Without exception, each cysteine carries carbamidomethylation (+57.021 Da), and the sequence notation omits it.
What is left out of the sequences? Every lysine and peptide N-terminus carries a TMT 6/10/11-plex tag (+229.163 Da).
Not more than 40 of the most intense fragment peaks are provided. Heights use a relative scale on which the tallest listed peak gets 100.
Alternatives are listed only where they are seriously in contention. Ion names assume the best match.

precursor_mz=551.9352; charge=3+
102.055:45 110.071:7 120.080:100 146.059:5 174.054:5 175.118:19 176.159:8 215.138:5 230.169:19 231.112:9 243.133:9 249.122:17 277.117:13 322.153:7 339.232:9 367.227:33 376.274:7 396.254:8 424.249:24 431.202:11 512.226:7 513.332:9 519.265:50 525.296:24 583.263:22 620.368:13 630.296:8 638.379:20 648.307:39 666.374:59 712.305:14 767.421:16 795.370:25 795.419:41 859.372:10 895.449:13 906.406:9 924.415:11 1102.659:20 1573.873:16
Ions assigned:
m/z 175.118: y1
m/z 322.153: y2
m/z 512.226: y3
m/z 583.263: y4
m/z 712.305: y5
m/z 859.372: y6
m/z 367.227: b1
m/z 424.249: b2
m/z 666.374: b4
m/z 795.419: b5
m/z 519.265: y4-CH4SO
m/z 648.307: y5-CH4SO
m/z 795.370: y6-CH4SO
m/z 924.415: y7-CH4SO
m/z 339.232: a1
m/z 396.254: a2
m/z 525.296: a3
m/z 638.379: a4
m/z 767.421: a5
m/z 215.138: EL-CO internal
m/z 243.133: EL internal
m/z 249.122: EF-CO internal
m/z 277.117: EF internal
m/z 102.055: imm. E
m/z 110.071: imm. H
m/z 120.080: imm. F
m/z 230.169: whole tag
First choice: HGELEFEAW(kyn)M(ox)R [90%]
PTMs: oxidation to kynurenine on W9 and oxidation on M10 | Precursor error: +1.1 ppm | Backbone bonds with an ion: 9 of 10 | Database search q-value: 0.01 | Source protein: Class II aldolase/adducin N-terminal domain-containing protein (NEMVEDRAFT_v1g99928, A7S0I1) | Location: 312-322

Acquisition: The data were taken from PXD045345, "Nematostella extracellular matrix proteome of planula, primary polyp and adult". Sample species: Nematostella vectensis. Conditions of this sample: material: decellularized mesoglea (extracellular matrix). Enzymatic digestion was performed using trypsin. The data come from Q Exactive.